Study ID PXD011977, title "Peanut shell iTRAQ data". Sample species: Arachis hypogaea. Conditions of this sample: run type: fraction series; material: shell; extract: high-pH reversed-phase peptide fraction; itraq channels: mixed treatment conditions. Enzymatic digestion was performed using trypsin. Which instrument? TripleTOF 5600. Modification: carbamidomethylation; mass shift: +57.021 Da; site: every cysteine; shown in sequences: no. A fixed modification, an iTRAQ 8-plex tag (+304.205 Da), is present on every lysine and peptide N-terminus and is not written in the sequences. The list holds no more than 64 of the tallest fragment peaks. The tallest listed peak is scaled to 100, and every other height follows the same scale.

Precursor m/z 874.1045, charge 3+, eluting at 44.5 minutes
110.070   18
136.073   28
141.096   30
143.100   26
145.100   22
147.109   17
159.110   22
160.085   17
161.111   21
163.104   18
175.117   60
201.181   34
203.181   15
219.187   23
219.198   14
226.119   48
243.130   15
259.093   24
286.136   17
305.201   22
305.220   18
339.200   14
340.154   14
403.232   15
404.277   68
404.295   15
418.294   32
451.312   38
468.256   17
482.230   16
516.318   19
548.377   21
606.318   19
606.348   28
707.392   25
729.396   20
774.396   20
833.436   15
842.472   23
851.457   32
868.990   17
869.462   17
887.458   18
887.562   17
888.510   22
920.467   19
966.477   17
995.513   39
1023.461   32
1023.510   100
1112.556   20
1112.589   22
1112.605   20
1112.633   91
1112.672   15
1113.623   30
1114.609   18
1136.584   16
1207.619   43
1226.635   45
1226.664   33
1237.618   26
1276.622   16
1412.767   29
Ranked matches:
  VSDTSGN[Deamidated]GLASVNPQLEELLDR selected as M+1 (highly likely)
Mods: deamidation on N7
Theoretical neutral mass: 2618.3342 Da
Share of listed intensity explained: 35%
Source protein: CCHC-type domain-containing protein (Ahy_B04g070039, A0A444ZEA5)
Position in protein: 778-799
Precursor neutral mass: 2619.292 Da (M+1 peak)
Residues whose order the peaks leave open: S2-D3, S5-G6, S11-V12, P14-L16, L20-D21
Labelled peaks: b8 1023.51; b1 404.28; y1 175.12; y10 1226.64; b10 1207.62; b6 851.46; y12 1412.77; b3 606.35; b4 707.39; y9 1112.59; y6 774.40; y4 516.32; b7 966.48; y7-H2O 869.46; b9 1136.58; b11-H2O 1276.62; y3 403.23; b6-H2O 833.44